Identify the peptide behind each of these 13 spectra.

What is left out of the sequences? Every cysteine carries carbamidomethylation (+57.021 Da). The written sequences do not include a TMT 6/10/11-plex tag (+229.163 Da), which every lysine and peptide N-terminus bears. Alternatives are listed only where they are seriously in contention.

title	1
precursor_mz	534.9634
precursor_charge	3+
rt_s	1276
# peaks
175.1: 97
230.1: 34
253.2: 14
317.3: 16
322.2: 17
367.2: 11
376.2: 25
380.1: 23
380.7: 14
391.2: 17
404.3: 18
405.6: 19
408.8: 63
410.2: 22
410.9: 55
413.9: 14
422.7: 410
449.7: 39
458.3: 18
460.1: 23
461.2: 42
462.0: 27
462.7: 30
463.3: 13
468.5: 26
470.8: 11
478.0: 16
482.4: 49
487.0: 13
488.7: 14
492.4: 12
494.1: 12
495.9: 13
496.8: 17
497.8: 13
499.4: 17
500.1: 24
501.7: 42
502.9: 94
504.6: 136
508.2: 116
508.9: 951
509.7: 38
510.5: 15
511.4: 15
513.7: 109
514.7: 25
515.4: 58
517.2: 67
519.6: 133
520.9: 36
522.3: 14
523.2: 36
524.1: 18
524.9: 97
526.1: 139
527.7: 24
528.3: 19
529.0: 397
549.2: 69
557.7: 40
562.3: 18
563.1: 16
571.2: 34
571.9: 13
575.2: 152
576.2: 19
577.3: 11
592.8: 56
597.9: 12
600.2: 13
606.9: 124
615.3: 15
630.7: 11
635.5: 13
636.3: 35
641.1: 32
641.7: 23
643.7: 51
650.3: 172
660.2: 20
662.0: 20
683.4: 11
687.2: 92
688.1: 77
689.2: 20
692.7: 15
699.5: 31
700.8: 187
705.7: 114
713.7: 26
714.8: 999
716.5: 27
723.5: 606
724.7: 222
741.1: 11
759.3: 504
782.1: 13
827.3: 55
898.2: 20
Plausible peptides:
1) SSGNIRPLSASER - 0.99
Peak annotations: y1 (175.1), y5 (549.2), y7 (759.3), y7²⁺ (380.1), y12²⁺ (643.7), b3 (461.2), b4 (575.2), b6²⁺ (422.7), b8²⁺ (527.7), b9²⁺ (571.2), b10²⁺ (606.9), b11²⁺ (650.3), b12²⁺ (714.8), a2 (376.2), prec-H2O³⁺ (529.0), b4 isotope (576.2)

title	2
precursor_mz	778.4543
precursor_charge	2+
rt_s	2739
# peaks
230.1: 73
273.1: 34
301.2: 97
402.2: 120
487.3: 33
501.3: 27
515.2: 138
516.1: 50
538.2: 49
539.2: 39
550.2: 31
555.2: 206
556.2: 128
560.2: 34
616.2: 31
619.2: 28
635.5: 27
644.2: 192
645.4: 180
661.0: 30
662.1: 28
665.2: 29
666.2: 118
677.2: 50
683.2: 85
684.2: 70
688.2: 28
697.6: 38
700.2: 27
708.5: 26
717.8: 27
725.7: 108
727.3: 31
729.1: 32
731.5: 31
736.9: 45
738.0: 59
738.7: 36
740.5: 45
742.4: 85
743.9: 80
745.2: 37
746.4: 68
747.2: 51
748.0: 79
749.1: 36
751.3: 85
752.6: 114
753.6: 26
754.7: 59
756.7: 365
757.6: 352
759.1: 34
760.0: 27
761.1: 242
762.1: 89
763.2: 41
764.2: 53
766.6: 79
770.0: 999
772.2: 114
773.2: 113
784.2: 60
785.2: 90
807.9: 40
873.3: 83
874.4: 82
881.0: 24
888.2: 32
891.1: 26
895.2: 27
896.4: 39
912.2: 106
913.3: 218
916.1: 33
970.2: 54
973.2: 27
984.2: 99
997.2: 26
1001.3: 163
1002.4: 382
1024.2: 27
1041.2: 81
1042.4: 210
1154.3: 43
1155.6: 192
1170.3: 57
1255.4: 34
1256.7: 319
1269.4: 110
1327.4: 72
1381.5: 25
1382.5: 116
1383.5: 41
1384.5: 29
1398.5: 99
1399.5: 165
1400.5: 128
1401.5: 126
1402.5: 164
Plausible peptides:
1) ATLEQTQPAVLR - 0.99
Peak annotations: y5 (555.2), y6 (683.2), y8 (912.2), y9 (1041.2), b1 (301.2), b2 (402.2), b3 (515.2), b4 (644.2), b5 (772.2), b6 (873.3), b7 (1001.3), b11 (1381.5), y5-NH3 (538.2), y6-NH3 (666.2), a1 (273.1), a3 (487.3), a4 (616.2), b3 isotope (516.1)

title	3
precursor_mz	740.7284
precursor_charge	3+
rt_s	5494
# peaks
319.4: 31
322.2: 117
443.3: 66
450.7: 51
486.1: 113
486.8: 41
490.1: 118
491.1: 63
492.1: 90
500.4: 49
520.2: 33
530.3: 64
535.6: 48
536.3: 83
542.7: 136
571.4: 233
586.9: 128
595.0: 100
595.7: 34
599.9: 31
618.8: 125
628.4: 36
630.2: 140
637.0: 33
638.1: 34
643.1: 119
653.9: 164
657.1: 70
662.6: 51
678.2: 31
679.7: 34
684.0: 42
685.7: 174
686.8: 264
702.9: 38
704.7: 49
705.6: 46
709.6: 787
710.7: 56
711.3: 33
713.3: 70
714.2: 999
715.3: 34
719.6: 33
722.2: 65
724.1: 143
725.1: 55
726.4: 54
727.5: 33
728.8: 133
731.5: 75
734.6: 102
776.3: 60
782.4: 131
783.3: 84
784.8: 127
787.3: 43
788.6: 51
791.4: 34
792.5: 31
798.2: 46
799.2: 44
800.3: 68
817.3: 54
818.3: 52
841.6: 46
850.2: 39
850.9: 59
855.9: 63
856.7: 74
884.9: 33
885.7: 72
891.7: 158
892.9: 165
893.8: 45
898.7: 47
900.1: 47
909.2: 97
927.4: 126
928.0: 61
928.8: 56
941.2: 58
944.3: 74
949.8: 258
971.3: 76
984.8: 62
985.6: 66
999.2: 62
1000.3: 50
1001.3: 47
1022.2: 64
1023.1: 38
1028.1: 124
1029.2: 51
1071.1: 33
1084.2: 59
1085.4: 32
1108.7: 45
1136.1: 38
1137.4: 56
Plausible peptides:
1) LSEEVLALNGDQTEGIFR - 0.90
Peak annotations: y2 (322.2), y4 (492.1), b11²⁺ (685.7), b16²⁺ (949.8)

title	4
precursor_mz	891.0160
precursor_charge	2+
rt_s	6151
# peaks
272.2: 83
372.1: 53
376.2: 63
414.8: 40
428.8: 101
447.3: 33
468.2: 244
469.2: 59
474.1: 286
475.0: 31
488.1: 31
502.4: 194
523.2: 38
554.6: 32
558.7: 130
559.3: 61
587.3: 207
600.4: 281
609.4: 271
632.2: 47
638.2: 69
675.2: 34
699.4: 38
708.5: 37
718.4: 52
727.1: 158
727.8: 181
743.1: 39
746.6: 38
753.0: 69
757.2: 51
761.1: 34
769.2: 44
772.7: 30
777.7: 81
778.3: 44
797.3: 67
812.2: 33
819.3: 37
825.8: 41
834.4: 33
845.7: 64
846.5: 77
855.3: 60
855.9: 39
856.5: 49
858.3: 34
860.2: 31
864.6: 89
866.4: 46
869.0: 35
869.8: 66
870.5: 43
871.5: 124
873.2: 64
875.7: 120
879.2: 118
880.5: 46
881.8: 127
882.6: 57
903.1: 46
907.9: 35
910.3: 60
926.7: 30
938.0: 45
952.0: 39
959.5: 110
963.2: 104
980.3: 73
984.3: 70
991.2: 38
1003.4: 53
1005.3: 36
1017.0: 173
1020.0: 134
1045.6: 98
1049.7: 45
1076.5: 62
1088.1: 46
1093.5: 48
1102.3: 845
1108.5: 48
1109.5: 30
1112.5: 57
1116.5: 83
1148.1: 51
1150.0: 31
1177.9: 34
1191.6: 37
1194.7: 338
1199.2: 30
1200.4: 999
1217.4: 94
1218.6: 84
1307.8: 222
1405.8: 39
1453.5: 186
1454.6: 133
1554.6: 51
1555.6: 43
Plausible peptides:
1) EDLPIINSFFK - 0.90
Peak annotations: y1 (376.2), y5 (871.5), y8 (1194.7), y9 (1307.8), b2 (474.1), b3 (587.3), a3 (559.3), prec-H2O²⁺ (881.8), b2 isotope (475.0)

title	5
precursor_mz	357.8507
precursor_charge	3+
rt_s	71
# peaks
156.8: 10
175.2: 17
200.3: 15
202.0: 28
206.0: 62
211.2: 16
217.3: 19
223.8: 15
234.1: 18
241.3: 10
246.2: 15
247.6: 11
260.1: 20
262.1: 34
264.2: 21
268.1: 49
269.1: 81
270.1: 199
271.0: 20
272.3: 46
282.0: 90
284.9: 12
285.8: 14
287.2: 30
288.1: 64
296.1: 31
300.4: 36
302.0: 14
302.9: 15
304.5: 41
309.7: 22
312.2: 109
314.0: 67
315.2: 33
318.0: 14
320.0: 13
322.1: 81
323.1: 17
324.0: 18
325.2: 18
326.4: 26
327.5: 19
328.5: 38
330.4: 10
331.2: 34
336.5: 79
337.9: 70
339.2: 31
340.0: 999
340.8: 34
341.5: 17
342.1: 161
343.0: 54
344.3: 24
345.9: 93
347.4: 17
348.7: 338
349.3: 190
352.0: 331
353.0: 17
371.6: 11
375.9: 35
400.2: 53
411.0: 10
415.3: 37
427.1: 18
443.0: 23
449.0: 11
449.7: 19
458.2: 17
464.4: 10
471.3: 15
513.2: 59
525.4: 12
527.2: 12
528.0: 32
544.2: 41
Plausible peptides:
1) GQETDHR - 0.90
Peak annotations: y2 (312.2), b1 (287.2), b2 (415.3), b3 (544.2), prec-H2O³⁺ (352.0)

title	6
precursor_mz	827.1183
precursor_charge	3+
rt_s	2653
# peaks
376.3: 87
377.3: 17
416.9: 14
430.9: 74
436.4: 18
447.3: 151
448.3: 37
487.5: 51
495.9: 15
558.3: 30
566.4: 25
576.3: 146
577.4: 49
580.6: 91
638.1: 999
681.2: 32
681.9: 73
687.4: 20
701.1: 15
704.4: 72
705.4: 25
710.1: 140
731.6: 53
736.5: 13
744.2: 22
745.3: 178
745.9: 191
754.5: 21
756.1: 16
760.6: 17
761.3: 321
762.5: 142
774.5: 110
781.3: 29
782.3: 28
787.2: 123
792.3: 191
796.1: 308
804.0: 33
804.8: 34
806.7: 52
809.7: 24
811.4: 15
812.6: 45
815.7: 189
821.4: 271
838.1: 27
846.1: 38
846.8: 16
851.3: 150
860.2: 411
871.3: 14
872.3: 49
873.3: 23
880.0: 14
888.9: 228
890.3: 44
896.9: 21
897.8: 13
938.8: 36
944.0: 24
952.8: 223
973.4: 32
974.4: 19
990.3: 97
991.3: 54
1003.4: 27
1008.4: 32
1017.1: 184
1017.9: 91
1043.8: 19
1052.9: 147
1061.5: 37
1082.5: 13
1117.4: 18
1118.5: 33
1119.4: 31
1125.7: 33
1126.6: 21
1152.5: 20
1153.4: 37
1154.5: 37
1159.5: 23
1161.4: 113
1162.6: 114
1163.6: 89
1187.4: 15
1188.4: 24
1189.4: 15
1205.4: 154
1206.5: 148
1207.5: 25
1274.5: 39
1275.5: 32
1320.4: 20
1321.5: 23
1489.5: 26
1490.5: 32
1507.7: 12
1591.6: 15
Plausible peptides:
1) SKGELWDSGATQGQEAK - 0.99
Peak annotations: y1 (376.3), y2 (447.3), y3 (576.3), y4 (704.4), y5 (761.3), y7 (990.3), y8 (1061.5), y9 (1118.5), y10 (1205.4), b6 (1159.5), b6²⁺ (580.6), b7 (1274.5), b7²⁺ (638.1), b8²⁺ (681.2), b9²⁺ (710.1), b11²⁺ (796.1), b13²⁺ (888.9), b14²⁺ (952.8), b15²⁺ (1017.1), b16²⁺ (1052.9), y3-H2O (558.3), y5-NH3 (744.2), b11-H2O²⁺ or b11-NH3²⁺ (787.2), b12-H2O²⁺ or b12-NH3²⁺ (851.3), b12²⁺ or b4 (860.2), prec-H2O³⁺ (821.4), y1 isotope (377.3), y2 isotope (448.3), y3 isotope (577.4), y4 isotope (705.4), y5 isotope (762.5), y7 isotope (991.3), y10 isotope (1206.5), b7 isotope (1275.5)

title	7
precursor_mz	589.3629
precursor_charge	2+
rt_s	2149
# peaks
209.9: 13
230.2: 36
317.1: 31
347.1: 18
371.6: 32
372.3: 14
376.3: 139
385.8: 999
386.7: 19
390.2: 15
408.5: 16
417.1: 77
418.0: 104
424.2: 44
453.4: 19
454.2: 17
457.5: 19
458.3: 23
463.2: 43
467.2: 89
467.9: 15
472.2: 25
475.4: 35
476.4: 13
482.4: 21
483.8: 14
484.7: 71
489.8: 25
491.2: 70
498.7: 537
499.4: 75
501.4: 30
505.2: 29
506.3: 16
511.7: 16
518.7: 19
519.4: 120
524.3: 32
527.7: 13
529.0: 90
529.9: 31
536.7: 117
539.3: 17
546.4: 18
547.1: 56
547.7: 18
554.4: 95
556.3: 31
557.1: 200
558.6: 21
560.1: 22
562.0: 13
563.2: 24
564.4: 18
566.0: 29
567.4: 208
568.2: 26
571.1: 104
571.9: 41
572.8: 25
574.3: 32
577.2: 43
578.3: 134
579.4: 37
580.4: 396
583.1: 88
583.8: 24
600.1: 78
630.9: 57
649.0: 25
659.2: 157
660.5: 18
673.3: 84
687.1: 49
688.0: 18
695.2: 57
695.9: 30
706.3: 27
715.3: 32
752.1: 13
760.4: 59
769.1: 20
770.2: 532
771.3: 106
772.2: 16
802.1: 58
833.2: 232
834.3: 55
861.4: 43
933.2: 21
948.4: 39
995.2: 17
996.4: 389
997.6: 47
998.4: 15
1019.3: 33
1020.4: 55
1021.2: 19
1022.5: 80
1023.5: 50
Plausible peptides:
1) STTPVSK - 0.90
Peak annotations: y1 (376.3), y2 (463.2), y4 (659.2), y5 (760.4), y6 (861.4), b1 (317.1), b2 (418.0), b3 (519.4), b5 (715.3), b3-H2O (501.4), a3 (491.2), prec-H2O²⁺ (580.4)

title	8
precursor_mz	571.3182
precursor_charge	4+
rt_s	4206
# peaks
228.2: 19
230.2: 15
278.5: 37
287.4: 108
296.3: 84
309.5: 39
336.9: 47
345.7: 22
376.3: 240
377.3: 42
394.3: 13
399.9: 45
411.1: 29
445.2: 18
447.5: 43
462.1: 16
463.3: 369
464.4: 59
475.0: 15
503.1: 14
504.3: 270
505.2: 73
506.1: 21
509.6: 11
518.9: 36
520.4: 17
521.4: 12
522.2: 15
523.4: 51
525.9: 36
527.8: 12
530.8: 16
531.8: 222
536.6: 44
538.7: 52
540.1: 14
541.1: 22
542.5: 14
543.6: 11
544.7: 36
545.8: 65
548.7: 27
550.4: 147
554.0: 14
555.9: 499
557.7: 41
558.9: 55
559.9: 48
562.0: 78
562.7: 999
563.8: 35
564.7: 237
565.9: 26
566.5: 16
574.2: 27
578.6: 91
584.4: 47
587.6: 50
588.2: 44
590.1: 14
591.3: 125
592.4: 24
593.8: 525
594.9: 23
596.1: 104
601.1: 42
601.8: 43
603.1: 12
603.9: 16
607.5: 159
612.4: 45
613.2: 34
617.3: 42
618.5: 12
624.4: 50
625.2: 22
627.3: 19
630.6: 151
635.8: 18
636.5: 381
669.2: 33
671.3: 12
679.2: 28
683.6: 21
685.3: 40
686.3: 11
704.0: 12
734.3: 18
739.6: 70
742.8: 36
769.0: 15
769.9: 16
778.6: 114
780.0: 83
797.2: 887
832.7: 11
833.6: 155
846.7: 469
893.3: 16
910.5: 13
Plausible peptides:
1) SAALLLQNDHNADVQSK - 0.99
Peak annotations: y1 (376.3), y2 (463.3), y3 (591.3), y3²⁺ (296.3), y8²⁺ (564.7), y11²⁺ (742.8), b9²⁺ (578.6), b13²⁺ (797.2), b14²⁺ (846.7), y1 isotope (377.3), y2 isotope (464.4), y3 isotope (592.4)

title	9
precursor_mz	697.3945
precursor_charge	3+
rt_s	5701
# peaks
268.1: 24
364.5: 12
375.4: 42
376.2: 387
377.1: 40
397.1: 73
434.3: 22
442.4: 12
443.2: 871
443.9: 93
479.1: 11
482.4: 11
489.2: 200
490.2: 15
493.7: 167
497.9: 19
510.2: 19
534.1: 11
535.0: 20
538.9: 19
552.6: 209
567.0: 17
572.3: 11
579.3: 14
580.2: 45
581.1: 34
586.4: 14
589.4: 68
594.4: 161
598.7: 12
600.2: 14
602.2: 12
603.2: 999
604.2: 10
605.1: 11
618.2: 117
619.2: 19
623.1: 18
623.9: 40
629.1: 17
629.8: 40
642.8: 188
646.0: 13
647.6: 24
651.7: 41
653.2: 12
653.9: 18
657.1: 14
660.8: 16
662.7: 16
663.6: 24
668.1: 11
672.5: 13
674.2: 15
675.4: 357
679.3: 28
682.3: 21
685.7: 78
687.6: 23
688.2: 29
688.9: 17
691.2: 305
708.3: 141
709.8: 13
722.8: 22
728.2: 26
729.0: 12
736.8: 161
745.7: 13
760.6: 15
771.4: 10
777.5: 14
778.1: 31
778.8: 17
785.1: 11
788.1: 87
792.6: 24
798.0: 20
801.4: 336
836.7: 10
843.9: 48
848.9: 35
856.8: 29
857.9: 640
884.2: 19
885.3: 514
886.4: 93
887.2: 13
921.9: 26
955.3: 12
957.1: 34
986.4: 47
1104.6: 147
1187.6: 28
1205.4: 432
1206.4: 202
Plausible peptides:
1) VWNVDNFTPIGEIK - 0.99
Peak annotations: y1 (376.2), y2 (489.2), y3 (618.2), y4 (675.4), y6 (885.3), y6²⁺ (443.2), y7 (986.4), y7²⁺ (493.7), b4 (728.2), b7 (1104.6), b7²⁺ (552.6), b8 (1205.4), b8²⁺ (603.2), b9²⁺ (651.7), b10²⁺ (708.3), b11²⁺ (736.8), b12²⁺ (801.4), b13²⁺ (857.9), b8-H2O²⁺ (594.4), b9-H2O²⁺ (642.8), b13-H2O²⁺ (848.9), y5 or y12²⁺ (788.1), prec-H2O³⁺ (691.2), y1 isotope (377.1), y2 isotope (490.2), y3 isotope (619.2), y6 isotope (886.4), b8 isotope (1206.4)

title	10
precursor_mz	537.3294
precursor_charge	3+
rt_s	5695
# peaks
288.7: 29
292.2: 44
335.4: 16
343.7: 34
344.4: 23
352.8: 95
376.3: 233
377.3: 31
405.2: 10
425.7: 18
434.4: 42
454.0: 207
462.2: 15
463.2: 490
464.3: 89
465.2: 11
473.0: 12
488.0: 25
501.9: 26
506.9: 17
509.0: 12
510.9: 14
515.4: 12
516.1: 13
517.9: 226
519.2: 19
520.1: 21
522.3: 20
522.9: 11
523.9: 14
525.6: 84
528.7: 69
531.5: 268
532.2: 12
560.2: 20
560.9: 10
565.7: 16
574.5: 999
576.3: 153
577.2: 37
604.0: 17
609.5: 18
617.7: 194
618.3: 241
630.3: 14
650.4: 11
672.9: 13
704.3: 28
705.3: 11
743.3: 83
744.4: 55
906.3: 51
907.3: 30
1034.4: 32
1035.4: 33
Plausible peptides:
1) LTWLYQLSK - 0.99
Peak annotations: y1 (376.3), y2 (463.2), y3 (576.3), y3²⁺ (288.7), y4 (704.3), y4²⁺ (352.8), y5²⁺ (434.4), b4 (743.3), b5 (906.3), b5²⁺ (454.0), b6 (1034.4), b6²⁺ (517.9), b7²⁺ (574.5), b8²⁺ (618.3), y4-H2O²⁺ (343.7), prec-H2O³⁺ (531.5), y1 isotope (377.3), y2 isotope (464.3), y3 isotope (577.2), y4 isotope (705.3), b5 isotope (907.3)

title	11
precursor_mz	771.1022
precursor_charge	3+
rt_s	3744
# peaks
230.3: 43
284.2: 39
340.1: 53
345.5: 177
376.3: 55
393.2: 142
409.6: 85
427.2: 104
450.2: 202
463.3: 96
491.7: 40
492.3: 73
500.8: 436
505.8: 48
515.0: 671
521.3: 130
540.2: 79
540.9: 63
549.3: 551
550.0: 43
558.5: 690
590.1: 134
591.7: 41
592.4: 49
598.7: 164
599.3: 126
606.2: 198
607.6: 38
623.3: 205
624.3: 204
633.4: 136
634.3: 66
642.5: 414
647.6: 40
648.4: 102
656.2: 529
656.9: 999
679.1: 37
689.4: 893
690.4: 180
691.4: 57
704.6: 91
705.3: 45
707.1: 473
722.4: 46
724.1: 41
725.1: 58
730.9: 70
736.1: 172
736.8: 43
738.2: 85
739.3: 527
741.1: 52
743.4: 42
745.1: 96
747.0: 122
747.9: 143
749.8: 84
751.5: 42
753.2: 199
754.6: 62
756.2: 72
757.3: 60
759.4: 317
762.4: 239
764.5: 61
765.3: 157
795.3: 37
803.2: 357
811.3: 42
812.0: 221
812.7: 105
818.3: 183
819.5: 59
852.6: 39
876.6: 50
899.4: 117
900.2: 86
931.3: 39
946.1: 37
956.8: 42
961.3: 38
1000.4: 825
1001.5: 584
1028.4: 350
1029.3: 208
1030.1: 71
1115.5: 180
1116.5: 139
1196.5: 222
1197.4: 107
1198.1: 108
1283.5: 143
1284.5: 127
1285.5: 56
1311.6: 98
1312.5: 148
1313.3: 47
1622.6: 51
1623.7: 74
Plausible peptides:
1) LSQVNGATPVSPIEPESK - 0.99
Peak annotations: y1 (376.3), y2 (463.3), y3 (592.4), y4 (689.4), y5 (818.3), y5²⁺ (409.6), y6 (931.3), y7 (1028.4), y7²⁺ (515.0), y8 (1115.5), y10 (1311.6), y10²⁺ (656.2), y11²⁺ (707.1), b7 (899.4), b7²⁺ (450.2), b8 (1000.4), b8²⁺ (500.8), b9²⁺ (549.3), b10 (1196.5), b11 (1283.5), b11²⁺ (642.5), b13²⁺ (747.9), b14²⁺ (812.0), b5-H2O (753.2), b6-NH3 (811.3), b11-H2O²⁺ (633.4), a5 (743.4), y8²⁺ or b3 (558.5), b10²⁺ or y9-H2O²⁺ (598.7), prec-H2O³⁺ (765.3), y4 isotope (690.4), y5 isotope (819.5), b7 isotope (900.2), b8 isotope (1001.5), y7 isotope (1029.3), y8 isotope (1116.5), b10 isotope (1197.4), b11 isotope (1284.5)

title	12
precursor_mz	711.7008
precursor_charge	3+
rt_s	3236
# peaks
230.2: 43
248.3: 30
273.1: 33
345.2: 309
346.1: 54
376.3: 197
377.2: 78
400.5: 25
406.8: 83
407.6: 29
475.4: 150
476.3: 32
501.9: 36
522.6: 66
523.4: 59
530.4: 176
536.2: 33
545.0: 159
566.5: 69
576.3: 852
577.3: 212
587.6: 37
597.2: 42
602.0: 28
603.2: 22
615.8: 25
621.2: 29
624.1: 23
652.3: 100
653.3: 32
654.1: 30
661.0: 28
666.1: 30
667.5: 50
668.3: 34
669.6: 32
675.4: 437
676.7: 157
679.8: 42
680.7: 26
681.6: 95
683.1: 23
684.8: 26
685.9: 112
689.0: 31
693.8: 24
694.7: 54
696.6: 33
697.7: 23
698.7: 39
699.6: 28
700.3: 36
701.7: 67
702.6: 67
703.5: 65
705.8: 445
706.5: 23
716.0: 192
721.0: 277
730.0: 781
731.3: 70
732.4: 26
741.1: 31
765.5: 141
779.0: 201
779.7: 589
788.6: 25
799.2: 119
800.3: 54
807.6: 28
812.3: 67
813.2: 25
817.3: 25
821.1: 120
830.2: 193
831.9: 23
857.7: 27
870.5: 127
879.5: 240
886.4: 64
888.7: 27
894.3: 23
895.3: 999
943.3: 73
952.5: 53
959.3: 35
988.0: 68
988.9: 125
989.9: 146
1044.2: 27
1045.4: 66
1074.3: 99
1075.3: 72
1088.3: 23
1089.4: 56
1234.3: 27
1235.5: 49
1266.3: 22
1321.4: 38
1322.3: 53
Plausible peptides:
1) DPPLFCDCSHVTVK - 0.99
Peak annotations: y1 (376.3), y2 (475.4), y3 (576.3), y4 (675.4), y5²⁺ (406.8), y7²⁺ (530.4), y13²⁺ (895.3), b1 (345.2), b10²⁺ (730.0), b11²⁺ (779.7), b12²⁺ (830.2), b13²⁺ (879.5), b10-H2O²⁺ (721.0), b12-H2O²⁺ (821.1), b13-H2O²⁺ (870.5), b9-H2O²⁺ or b4 (652.3), prec-H2O³⁺ (705.8), y2 isotope (476.3), y3 isotope (577.3)

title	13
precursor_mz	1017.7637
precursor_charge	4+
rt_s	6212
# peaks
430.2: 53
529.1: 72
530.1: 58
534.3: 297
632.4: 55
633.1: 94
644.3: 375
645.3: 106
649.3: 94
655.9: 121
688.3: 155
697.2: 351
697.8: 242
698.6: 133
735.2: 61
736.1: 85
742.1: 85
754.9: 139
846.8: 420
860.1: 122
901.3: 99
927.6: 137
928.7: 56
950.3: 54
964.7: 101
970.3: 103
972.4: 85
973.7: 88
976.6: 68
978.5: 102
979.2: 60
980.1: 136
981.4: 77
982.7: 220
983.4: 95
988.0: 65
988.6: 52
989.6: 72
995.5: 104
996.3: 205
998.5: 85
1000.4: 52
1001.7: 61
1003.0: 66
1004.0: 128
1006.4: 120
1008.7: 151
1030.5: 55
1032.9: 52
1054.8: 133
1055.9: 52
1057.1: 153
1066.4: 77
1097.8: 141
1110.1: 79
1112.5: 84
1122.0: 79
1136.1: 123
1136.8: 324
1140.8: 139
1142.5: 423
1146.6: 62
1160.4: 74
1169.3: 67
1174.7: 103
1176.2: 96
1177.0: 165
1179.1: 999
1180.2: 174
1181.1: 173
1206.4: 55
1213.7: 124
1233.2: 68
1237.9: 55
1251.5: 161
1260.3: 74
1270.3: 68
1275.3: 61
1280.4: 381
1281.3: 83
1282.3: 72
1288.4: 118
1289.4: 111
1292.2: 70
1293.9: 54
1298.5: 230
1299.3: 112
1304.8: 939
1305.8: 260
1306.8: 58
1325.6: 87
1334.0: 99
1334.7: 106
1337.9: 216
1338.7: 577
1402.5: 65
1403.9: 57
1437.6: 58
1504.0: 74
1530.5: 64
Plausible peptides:
1) SLVDQEEEEIEGEEEEKVDEKEEDTGK - 0.99
Peak annotations: y3 (534.3), y4 (649.3), y7²⁺ (633.1), y9²⁺ (754.9), y13²⁺ (1112.5), y13³⁺ (742.1), y14²⁺ (1177.0), y16³⁺ (846.8), y25³⁺ (1213.7), y26³⁺ (1251.5), b2 (430.2), b4 (644.3), b6 (901.3), b7 (1030.5), b15²⁺ (988.0), b18²⁺ (1280.4), b21³⁺ (1054.8), b22³⁺ (1097.8), b23³⁺ (1140.8), b24³⁺ (1179.1), y4-NH3 (632.4), y23³⁺ or b8-NH3 (1142.5), b4 isotope (645.3)

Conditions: The material is from Mus musculus. The proteins had been digested by trypsin. For these spectra the fragmentation method was CID. Fragment tolerance: 0.5 m/z.